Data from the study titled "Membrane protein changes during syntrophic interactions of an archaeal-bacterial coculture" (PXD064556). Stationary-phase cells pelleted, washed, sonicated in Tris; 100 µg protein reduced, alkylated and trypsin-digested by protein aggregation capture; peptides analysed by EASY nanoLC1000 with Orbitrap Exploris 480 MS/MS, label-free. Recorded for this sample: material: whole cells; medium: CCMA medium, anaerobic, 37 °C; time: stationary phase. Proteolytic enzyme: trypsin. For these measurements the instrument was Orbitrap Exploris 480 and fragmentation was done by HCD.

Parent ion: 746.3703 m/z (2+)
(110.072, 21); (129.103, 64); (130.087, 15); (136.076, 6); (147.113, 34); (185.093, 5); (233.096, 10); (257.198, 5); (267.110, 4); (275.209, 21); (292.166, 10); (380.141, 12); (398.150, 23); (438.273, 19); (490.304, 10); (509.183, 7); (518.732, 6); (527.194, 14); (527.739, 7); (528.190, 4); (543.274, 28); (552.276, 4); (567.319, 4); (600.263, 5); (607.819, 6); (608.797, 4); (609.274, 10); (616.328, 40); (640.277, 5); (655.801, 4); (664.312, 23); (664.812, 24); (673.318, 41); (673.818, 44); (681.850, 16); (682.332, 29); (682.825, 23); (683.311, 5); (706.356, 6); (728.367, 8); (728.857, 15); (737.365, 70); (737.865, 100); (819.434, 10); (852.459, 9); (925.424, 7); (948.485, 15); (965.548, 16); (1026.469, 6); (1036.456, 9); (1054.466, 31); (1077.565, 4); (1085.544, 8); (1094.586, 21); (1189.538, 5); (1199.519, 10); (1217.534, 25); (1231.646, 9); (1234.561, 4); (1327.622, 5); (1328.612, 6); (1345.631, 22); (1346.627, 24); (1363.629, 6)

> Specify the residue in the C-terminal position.
Lysine [K].

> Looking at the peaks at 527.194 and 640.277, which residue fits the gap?
Gap of 113.083 observed, consistent with residue mass 113.084 for leucine or isoleucine (L/I).

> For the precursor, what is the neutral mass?
Multiplying (m/z − 1.00728) by 2 gives a neutral mass of 1490.726 Da.

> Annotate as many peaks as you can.
147.113  y1
275.209  y2
438.273  y3
567.319  y4
852.459  y6
965.548  y7
1094.586  y8
1231.646  y9
616.328  y9²⁺
681.850  y10²⁺
398.150  b3
527.194  b4
640.277  b5
925.424  b7
1054.466  b8
527.739  b8²⁺
1217.534  b9
609.274  b9²⁺
1345.631  b10
673.318  b10²⁺
129.103  y1-H2O
130.087  y1-NH3
257.198  y2-H2O
1077.565  y8-NH3
607.819  y9-NH3²⁺
380.141  b3-H2O
509.183  b4-H2O
1036.456  b8-H2O
518.732  b8-H2O²⁺
1199.519  b9-H2O
600.263  b9-H2O²⁺
1327.622  b10-H2O
1328.612  b10-NH3
664.312  b10-H2O²⁺
664.812  b10-NH3²⁺
233.096  a2
1026.469  a8
1189.538  a9
737.365  parent-H2O²⁺
737.865  parent-NH3²⁺
267.110  HE internal
292.166  YK internal
110.072  H immonium
136.076  Y immonium
673.818  b10²⁺ M+1
1346.627  b10 M+1

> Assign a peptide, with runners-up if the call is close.
EMHEIREEYKK
Est. probability: 0.99
Also possible: none